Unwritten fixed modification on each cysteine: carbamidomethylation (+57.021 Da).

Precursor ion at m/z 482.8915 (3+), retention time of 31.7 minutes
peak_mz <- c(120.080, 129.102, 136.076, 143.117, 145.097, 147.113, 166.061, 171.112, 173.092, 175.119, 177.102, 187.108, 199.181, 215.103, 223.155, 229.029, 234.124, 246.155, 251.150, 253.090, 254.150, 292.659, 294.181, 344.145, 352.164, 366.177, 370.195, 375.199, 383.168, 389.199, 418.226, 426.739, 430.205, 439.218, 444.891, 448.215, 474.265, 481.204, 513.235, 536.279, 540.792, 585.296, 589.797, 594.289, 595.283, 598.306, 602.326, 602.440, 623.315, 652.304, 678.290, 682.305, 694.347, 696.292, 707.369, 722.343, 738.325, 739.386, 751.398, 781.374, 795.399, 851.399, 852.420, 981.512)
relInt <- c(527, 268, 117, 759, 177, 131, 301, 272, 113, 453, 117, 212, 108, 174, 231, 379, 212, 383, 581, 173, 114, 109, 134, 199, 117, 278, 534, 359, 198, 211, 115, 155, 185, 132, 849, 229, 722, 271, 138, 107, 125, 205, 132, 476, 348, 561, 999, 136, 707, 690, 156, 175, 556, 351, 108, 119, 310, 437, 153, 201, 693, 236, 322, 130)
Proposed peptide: SHSAPSEVGFSDAR
Chance of being right: 99%
Modified residues: none
Calculated monoisotopic mass: 1445.6535 Da
Mass error: -0.6 ppm
Intensity explained: 18%
Backbone bonds with an ion: 7 of 13
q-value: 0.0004
Fragment assignments: [(120.08, "immonium F"), (175.12, "y1"), (246.16, "y2"), (383.17, "b4"), (430.21, "y4-H2O"), (448.22, "y4"), (595.28, "y5"), (652.30, "y6"), (678.29, "b7-H2O"), (696.29, "b7")]
Probable co-eluting peptide: LHDVELHQVAER, 3+, precursor 482.59. Ions: b2 251.15, b3 366.18, y3 375.20, y4 474.27, b5 594.29, y5 602.33, b6 707.37, y6 739.39, y8 981.51

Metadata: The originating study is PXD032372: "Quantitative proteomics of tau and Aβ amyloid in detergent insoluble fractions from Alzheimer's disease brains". Species: Homo sapiens. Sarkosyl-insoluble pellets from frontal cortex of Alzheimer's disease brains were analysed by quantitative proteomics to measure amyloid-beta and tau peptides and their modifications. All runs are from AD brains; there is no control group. Sample conditions: material: frontal cortex; clinical group: Alzheimer's disease. The digestion used trypsin. Mass spectrometer: Orbitrap Eclipse. Fragmentation method: HCD.